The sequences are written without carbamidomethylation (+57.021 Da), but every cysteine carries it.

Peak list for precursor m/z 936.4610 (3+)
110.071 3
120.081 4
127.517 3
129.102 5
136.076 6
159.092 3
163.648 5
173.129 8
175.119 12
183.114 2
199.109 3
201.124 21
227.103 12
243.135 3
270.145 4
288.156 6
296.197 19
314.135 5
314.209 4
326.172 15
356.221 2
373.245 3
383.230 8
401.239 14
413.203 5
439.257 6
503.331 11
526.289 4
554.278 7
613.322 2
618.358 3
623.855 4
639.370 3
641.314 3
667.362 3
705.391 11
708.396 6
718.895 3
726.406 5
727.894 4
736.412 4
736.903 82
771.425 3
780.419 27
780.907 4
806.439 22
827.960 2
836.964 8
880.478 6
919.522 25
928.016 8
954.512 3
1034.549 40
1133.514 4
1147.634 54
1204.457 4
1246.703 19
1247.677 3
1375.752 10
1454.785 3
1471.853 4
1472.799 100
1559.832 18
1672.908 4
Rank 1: VTLEVIDTEHLEELLHKDDDGDGSK
Chance of being right: 0.60
Lower-ranked matches: something else (0.40)
Precursor neutral mass: 2806.361 Da
Labelled peaks: immonium H at 110.071, y1-H2O at 129.102, a2 at 173.129, b2-H2O at 183.114, b2 at 201.124, b3-H2O at 296.197, b3 at 314.209, y12-H2O++ at 641.314, y20++ at 1133.514

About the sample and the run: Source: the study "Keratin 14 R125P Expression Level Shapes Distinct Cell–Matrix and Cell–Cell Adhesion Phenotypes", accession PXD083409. Biological source: Homo sapiens. Recorded for this sample: material: integrin adhesion complexes from keratinocytes; time: 72 h culture; extract: DTBP-crosslinked integrin adhesion complex isolation, in-gel trypsin digestion. The protease used was trypsin. Measurements were performed with Q Exactive HF as the instrument.